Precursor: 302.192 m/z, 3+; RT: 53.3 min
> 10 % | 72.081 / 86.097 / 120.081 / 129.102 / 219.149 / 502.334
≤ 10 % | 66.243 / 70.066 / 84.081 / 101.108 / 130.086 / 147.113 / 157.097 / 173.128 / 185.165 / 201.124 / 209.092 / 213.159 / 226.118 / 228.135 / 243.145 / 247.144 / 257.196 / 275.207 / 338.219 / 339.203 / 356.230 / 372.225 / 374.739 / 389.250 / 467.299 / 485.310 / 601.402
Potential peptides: {"GVFVLNKK": 0.99}
Mods: none
Calculated monoisotopic mass: 903.5542 Da
Bond coverage: 6 of 7
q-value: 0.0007
Species: Bos taurus
Measured neutral mass: 903.554 Da
Peaks accounted for:
- 147.113: y1
- 275.207: y2
- 389.250: y3
- 502.334: y4
- 601.402: y5
- 374.739: y6^2
- 157.097: b2
- 130.086: y1-NH3
- 257.196: y2-H2O
- 372.225: y3-NH3
- 485.310: y4-NH3
- 129.102: a2
- 185.165: internal VL-CO
- 213.159: internal VL
- 219.149: internal VF-CO
- 228.135: internal LN
- 243.145: internal NK
- 247.144: internal VF
- 356.230: internal LNK
- 72.081: imm. V
- 84.081: imm. K-NH3
- 86.097: imm. L/I
- 101.108: imm. K
- 120.081: imm. F

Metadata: enzyme=trypsin. The mass spectrometer was Q Exactive Plus.